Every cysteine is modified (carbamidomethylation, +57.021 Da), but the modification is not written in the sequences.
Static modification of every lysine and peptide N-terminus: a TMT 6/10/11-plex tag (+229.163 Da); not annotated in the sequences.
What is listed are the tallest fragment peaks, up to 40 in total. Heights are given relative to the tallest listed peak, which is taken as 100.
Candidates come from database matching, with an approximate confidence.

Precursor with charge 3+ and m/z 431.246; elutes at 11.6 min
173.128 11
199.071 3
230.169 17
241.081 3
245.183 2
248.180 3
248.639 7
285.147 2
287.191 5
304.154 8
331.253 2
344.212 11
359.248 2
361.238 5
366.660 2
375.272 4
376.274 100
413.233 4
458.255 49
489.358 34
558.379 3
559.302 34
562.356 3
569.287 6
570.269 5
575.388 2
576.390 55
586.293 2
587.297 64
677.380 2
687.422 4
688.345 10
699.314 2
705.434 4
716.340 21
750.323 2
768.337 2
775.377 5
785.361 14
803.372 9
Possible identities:
1. GGNEESLK	99%
Mods: only the fixed ones
Molecular formula: C49[13C]8H96N12[15N]2O19
Theoretical neutral mass: 1290.7185 Da
Intensity explained: 87%
Bond coverage: 7 of 7
Source protein: Superoxide dismutase [Cu-Zn] (CTHT_0013440, G0S1F8)
Location: 130-137
Precursor neutral mass: 1290.716 Da
Residues whose order the peaks leave open: none
Fragment assignments: y1 (376.274) | y2 (489.358) | y2++ (245.183) | y3 (576.390) | y4 (705.434) | b1 (287.191) | b2 (344.212) | b3 (458.255) | b4 (587.297) | b5 (716.340) | b6 (803.372) | y1-NH3 (359.248) | y3-H2O (558.379) | y4-H2O (687.422) | b4-H2O (569.287) | b4-NH3 (570.269) | b5-NH3 (699.314) | b6-H2O (785.361) | a4 (559.302) | a5 (688.345) | a6 (775.377) | cleaved tag (230.169)

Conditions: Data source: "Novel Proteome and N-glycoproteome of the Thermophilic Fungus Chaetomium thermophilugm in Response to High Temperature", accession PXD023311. Derived from Thermochaetoides thermophila. The sample: strain: CGMCC 3.17990; material: mycelium; medium: CCM medium; time: 3 days growth; temperature: 30, 50 and 55 °C mixed in one TMT set; fraction: 6. Peptides were produced with trypsin as the protease. The instrument in this experiment was Q Exactive Plus; ions were fragmented by HCD.